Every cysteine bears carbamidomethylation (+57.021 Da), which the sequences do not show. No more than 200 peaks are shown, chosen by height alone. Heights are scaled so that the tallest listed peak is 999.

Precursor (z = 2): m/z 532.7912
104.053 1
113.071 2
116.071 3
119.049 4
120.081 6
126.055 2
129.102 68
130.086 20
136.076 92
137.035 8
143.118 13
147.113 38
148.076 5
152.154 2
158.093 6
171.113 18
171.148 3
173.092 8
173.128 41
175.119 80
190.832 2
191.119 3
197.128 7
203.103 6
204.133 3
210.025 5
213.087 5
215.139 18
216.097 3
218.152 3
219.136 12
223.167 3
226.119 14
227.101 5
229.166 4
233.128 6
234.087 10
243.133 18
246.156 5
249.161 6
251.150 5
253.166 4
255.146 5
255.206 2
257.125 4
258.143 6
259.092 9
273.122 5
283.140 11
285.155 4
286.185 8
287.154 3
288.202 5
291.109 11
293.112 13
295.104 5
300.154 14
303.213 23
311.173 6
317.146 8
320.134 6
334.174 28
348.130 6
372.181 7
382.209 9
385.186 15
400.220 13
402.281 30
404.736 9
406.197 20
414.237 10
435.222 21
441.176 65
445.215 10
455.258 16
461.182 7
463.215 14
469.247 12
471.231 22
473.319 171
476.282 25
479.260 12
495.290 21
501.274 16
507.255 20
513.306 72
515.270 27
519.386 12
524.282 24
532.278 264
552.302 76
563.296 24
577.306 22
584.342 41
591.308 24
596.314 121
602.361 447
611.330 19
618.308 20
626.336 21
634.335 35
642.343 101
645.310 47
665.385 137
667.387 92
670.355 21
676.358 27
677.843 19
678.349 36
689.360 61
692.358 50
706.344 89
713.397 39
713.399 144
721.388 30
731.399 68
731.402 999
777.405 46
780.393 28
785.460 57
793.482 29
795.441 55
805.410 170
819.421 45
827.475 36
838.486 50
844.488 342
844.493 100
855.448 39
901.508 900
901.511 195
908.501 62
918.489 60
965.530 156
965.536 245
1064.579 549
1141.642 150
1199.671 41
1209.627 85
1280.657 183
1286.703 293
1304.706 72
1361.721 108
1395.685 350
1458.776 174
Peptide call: YGLEEAVKR [secure, 99%]
Elemental formula: C47H77N13O15; Precursor error: +1.5 ppm; Matched intensity: 34%; Bonds covered: 8 of 8; From protein: Uncharacterized protein (CHLRE_03g200250v5, A8IXQ5); Location: 201-209; Protein's organism: Chlamydomonas reinhardtii; Residues whose order the peaks leave open: none
What each peak is: y1 = 175.119, y2 = 303.213, y3 = 402.281, y4 = 473.319, y5 = 602.361, y6 = 731.402, y7 = 844.488, y8 = 901.511, b3 = 334.174, b4 = 463.215, y1-NH3 = 158.093, y2-NH3 = 286.185, y6-H2O = 713.397, y7-NH3 2+ = 414.237, a4 = 435.222, precursor = 1064.579, internal-GLE = 300.154, immonium Y = 136.076

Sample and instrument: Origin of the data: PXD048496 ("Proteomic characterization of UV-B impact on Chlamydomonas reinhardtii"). The sample comes from Chlamydomonas reinhardtii. The sample: material: cells, membrane-enriched pellet; treatment: UV-B; time: 16 h; medium: High Salt Medium. enzyme=trypsin. Measurements were performed with Q Exactive HF as the instrument.